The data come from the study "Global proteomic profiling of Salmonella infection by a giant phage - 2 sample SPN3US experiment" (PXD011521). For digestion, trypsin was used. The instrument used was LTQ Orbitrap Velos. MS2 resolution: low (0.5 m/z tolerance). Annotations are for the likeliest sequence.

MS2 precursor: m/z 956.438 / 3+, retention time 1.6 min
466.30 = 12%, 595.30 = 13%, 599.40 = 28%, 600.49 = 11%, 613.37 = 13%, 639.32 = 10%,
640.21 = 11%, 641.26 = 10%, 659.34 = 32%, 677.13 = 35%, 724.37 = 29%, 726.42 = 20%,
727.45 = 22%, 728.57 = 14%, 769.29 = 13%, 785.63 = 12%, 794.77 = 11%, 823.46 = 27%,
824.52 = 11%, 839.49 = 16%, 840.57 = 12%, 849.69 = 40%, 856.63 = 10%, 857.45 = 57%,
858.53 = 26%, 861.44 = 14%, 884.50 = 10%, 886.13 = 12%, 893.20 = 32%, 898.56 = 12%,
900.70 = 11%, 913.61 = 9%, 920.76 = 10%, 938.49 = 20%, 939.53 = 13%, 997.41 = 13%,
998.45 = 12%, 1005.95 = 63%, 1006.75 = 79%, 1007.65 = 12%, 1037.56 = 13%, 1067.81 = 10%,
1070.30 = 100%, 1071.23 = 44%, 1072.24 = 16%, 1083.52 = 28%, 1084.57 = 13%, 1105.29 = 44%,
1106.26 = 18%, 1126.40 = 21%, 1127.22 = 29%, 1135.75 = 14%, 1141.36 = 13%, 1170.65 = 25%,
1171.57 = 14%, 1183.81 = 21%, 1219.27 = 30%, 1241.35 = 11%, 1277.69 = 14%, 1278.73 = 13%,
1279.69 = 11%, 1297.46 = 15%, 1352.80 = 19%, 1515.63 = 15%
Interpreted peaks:
y3 +YQR: 466.30
y4 +E: 595.30
y5 +E: 724.37
y6 +V: 823.46
y8 +DV: 1037.56
y11 +PFA: 1352.80
y11^2: 677.13
y12^2 +T: 727.45
y14^2 +PF: 849.69
y15^2 +S: 893.20
y17^2 +PE: 1005.95
y19^2 +PT: 1105.29
b6: 659.34
b8 +PT: 857.45
b10 +PE: 1083.52
b11 +S: 1170.65
b8-H2O: 839.49
y6 13C: 824.52
b8 13C: 858.53
b10 13C: 1084.57
b11 13C: 1171.57
Proposed peptide: AWQSDAPTPESPFTPFADVVEEYQR
Match confidence: 0.99
Could also be: n/a
Modifications: none; Calculated mass: 2866.3086 Da; Intensity explained: 42%; Cleavages seen: 11 of 24; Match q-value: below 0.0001; Measured neutral mass: 2866.292 Da; Residues whose order the peaks leave open: A1-A6, P7-T8, P9-E10, P12-F13, P15-A17, D18-V19, Y23-R25